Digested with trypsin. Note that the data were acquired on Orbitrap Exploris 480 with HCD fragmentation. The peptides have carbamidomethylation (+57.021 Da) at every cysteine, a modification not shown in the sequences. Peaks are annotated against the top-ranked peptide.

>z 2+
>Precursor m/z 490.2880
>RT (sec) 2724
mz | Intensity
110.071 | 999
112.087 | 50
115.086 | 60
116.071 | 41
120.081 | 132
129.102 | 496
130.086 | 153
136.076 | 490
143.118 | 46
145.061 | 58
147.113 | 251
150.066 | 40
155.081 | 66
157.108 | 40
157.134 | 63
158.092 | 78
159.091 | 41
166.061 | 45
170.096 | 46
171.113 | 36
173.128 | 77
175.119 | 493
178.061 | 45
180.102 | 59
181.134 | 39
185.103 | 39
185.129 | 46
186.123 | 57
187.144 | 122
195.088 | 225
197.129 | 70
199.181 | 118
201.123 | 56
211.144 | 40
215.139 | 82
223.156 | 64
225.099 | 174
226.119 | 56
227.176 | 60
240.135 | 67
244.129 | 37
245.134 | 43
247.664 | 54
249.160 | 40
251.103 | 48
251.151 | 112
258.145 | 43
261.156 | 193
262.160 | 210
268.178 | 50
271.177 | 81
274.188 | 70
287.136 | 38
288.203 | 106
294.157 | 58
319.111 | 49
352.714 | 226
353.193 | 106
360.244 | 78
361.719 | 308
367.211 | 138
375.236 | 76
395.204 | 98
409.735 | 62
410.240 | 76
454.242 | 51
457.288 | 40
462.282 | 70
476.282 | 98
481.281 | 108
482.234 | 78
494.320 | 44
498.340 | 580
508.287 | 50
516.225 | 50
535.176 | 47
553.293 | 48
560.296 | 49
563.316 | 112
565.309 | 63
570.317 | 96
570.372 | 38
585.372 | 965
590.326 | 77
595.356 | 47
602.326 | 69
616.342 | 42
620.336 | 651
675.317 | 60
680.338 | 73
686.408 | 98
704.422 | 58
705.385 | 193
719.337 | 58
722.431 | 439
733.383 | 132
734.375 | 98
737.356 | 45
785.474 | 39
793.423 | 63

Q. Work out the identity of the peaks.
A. 175.119 = y1 +R, 288.203 = y2 +L, 498.340 = y4 +PI, 585.372 = y5 +S, 722.431 = y6 +H, 361.719 = y6^2+, 145.061 = b2 +GS, 258.145 = b3 +L, 395.204 = b4 +H, 482.234 = b5 +S, 157.108 = y1-H2O, 158.092 = y1-NH3, 271.177 = y2-NH3, 704.422 = y6-H2O, 352.714 = y6-H2O^2+, 240.135 = b3-H2O, 367.211 = a4, 454.242 = a5, 481.281 = precursor-H2O^2+, 110.071 = imm. H, 112.087 = imm. R-NH3

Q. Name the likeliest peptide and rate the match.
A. GSLHSPILR, 99%

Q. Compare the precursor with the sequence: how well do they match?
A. We calculate m/z 490.2878, so the error is +0.4 ppm.

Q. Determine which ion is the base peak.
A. m/z: 110.071 | Ion: imm. H | Description: the immonium ion of histidine

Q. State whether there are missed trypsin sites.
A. There are none.